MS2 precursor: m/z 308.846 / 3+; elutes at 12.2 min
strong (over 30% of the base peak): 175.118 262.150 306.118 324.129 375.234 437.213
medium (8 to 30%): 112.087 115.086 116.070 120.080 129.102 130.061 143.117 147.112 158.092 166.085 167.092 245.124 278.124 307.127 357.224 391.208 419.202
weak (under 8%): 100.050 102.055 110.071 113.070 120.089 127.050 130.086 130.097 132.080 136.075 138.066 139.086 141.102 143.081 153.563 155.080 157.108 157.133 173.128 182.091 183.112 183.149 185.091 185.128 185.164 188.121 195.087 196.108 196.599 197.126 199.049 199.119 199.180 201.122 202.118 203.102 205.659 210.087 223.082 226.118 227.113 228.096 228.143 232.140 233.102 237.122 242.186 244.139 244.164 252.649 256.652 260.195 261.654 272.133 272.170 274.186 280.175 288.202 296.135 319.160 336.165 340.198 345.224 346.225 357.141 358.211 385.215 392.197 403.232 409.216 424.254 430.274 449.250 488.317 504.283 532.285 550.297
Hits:
- EH[+57.0215]ILLSR (0.45)
- [+57.0215]-EHILLSR (0.25)
Precursor neutral mass: 923.516 Da
Ions assigned for the first candidate:
  175.118 y1
  262.150 y2
  375.234 y3
  188.121 y3²⁺
  488.317 y4
  324.129 b2
  437.213 b3
  550.297 b4
  157.108 y1-H2O
  158.092 y1-NH3
  244.139 y2-H2O
  245.124 y2-NH3
  357.224 y3-H2O
  358.211 y3-NH3
  306.118 b2-H2O
  153.563 b2-H2O²⁺
  419.202 b3-H2O
  532.285 b4-H2O
  102.055 a1
  296.135 a2
  409.216 a3
  173.128 int. LS-CO
  183.112 int. LS-H2O
  201.122 int. LS
  110.071 imm H
  112.087 imm R-NH3

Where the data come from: Protease for the digest: trypsin. Mass spectrometer Q Exactive HF, fragmentation HCD.